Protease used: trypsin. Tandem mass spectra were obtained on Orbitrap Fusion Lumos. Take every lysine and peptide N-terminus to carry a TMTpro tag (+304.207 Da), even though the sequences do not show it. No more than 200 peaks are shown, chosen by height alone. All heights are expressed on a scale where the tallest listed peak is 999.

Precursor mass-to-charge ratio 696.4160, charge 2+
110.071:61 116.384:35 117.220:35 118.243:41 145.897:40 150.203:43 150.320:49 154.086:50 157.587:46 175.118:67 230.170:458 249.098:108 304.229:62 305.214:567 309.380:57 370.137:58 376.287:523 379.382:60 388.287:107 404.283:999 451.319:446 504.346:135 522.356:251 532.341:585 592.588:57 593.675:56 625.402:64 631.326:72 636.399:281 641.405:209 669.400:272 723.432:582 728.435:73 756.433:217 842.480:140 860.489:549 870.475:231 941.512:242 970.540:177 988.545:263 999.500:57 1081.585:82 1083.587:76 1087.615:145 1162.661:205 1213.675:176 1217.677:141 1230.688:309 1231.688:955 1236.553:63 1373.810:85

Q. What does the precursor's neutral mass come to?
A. Using (m/z − 1.00728) × 2, the mass is 1390.817 Da.

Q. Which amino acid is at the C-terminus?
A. Lysine, i.e. K.

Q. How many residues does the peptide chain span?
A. Residues: 7.

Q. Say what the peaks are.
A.
mz,ion
451.319,y1 +K
522.356,y2 +A
636.399,y3 +N
723.432,y4 +S
860.489,y5 +H
988.545,y6 +Q
404.283,b1 +V
532.341,b2 +Q
669.400,b3 +H
756.433,b4 +S
870.475,b5 +N
941.512,b6 +A
842.480,y5-H2O
970.540,y6-H2O
376.287,a1
504.346,a2
641.405,a3
728.435,a4
110.071,H immonium
305.214,cleaved tag

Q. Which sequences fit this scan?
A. VQHSNAK
Reliability: 99%
Other candidates: none

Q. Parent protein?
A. AP-2 complex subunit alpha-1 (Ap2a1, P17426), residues 300 to 306 (not unique: other genes encoding it, 1).